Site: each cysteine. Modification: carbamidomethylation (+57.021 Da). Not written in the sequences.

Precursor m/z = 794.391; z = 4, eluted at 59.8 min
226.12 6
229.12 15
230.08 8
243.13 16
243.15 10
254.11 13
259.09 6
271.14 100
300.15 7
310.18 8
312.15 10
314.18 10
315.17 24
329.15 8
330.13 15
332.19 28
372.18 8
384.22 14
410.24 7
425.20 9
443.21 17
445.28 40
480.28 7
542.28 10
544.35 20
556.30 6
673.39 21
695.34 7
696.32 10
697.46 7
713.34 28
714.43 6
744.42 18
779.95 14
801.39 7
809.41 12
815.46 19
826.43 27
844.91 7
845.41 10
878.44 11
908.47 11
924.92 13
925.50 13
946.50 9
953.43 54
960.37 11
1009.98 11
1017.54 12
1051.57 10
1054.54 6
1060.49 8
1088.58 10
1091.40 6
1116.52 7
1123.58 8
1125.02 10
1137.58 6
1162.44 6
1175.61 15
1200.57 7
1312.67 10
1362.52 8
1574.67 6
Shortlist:
1. NGVIEEALVETIGCSGMTHSAAMAAEVLQGK as its M+1 isotope	0.99
Formula: C132H221N37O47S3; Monoisotopic mass: 3172.5203 Da; Explained intensity: 80%; Bond coverage: 22 of 30; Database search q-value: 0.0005; Neutral mass: 3173.535 Da (M+1 peak); Stretches of unproven order: N1-V3, E5-A7, G16-T18, Q29-K31
Identified fragments: 229.12 (internal VE) | 243.13 (internal IE) | 243.15 (a3) | 254.11 (b3-NH3) | 259.09 (internal EE) | 271.14 (b3) | 300.15 (internal AEV) | 314.18 (y3-H2O) | 315.17 (y3-NH3) | 330.13 (internal EEA) | 332.19 (y3) | 372.18 (internal IEE) | 384.22 (b4) | 443.21 (internal IEEA) | 445.28 (y4) | 544.35 (y5) | 673.39 (y6) | 695.34 (b7-H2O) | 696.32 (b7-NH3) | 713.34 (b7) | 744.42 (y7) | 801.39 (y16^2+) | 809.41 (b8-NH3) | 815.46 (y8) | 826.43 (b8) | 844.91 (y17^2+) | 845.41 (y17^2+ iso1) | 908.47 (b9-NH3) | 924.92 (y18^2+) | 925.50 (b9) | 946.50 (y9) | 953.43 (y19^2+) | 1009.98 (y20^2+) | 1017.54 (y10) | 1054.54 (b10) | 1060.49 (y21^2+) | 1088.58 (y11) | 1116.52 (y22-NH3^2+) | 1125.02 (y22^2+) | 1137.58 (b11-H2O) | 1175.61 (y12) | 1312.67 (y13)

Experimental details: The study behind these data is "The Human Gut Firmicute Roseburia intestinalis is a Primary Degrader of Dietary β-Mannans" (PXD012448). The sample derives from Roseburia intestinalis L1-82. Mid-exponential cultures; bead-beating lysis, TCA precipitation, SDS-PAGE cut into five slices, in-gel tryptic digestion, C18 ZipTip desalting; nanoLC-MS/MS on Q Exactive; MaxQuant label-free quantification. Conditions of this sample: strain: L1-82; genome: PRJNA30005; medium: YCFA with 0.5% acetylated galactoglucomannan; time: mid-exponential phase. Enzymatic digestion was performed using trypsin. Peptides were fragmented with HCD and the spectra were recorded on Q Exactive.